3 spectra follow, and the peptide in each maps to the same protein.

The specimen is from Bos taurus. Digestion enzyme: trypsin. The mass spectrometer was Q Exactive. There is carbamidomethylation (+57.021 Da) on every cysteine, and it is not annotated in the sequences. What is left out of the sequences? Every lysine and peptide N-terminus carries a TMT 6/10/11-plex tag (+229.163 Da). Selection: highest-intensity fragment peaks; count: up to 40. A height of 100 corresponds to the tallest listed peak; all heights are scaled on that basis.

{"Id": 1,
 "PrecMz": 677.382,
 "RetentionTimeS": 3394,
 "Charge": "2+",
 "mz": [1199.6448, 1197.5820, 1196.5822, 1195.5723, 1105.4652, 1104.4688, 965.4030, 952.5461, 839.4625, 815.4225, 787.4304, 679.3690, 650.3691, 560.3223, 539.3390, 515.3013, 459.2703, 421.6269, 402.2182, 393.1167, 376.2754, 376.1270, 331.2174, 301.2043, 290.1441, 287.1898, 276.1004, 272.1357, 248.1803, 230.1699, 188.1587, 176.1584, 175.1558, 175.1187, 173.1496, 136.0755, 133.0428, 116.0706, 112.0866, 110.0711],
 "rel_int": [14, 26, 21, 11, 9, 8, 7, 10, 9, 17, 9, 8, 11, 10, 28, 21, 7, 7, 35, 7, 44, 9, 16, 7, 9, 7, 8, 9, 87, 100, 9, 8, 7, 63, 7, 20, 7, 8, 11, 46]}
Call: GDLYHYK - 0.95
Peaks accounted for:
mz,ion
110.07,Imm-H
136.08,Imm-Y
230.17,cleaved tag
287.19,b1
376.28,y1
402.22,b2
515.30,b3
539.34,y2
787.43,a5
815.42,b5
839.46,y4
952.55,y5

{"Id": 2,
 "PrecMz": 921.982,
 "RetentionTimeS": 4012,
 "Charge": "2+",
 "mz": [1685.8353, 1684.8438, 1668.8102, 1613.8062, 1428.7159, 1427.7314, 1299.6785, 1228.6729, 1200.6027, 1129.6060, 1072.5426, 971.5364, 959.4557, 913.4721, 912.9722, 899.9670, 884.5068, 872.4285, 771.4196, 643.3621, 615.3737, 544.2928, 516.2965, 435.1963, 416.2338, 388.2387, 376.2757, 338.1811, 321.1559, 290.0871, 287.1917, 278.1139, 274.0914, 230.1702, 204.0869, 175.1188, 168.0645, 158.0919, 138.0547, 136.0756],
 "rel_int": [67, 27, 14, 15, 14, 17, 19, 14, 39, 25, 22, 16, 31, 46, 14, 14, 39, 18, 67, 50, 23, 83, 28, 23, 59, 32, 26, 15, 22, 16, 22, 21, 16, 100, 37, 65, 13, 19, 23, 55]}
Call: GEQVQLSGTVYNYR - 0.99
Peaks accounted for:
mz,ion
136.08,Imm-Y
158.09,y1-17
175.12,y1
230.17,cleaved tag
278.11,int(YN)
287.19,b1
321.16,y2-17
338.18,y2
388.24,a2
416.23,b2
435.20,y3-17
516.30,a3
544.29,b3
643.36,b4
771.42,b5
872.43,y7
884.51,b6
912.97,p-18(2+)
913.47,p-17(2+)
959.46,y8
971.54,b7
1072.54,y9
1129.61,b9
1200.60,y10
1228.67,b10
1299.68,y11
1427.73,y12

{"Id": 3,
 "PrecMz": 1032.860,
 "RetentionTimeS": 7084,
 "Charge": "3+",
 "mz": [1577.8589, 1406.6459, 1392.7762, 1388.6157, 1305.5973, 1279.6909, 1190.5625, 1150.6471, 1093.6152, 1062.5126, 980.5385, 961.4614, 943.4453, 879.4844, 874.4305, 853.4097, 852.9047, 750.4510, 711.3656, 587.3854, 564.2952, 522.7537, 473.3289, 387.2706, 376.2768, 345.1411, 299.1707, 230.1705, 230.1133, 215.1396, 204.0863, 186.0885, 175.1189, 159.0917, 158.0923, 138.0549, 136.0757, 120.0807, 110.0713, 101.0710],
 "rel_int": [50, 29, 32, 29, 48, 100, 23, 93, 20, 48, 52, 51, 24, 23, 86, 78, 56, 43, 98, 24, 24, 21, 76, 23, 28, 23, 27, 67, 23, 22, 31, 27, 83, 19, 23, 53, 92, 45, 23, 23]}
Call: YGGGFYSTQDTINAIEGLTEYSLLVR - 0.99
Peaks accounted for:
mz,ion
101.07,Imm-Q
120.08,Imm-F
136.08,Imm-Y
158.09,y1-17
175.12,y1
186.09,int(NA)
215.14,int(TI)
230.11,int(TQ)
230.17,cleaved tag
299.17,int(INA)
345.14,int(TQD)
387.27,y3
564.30,b4
587.39,y5
711.37,b5
750.45,y6
874.43,b6
879.48,y7
943.45,b7-18
961.46,b7
980.54,y8
1062.51,b8
1093.62,y9
1150.65,y10
1190.56,b9
1279.69,y11
1305.60,b10
1388.62,b11-18
1392.78,y12
1406.65,b11
1577.86,y14

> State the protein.
Complement component 5 (C5, A0A0F6QMJ3).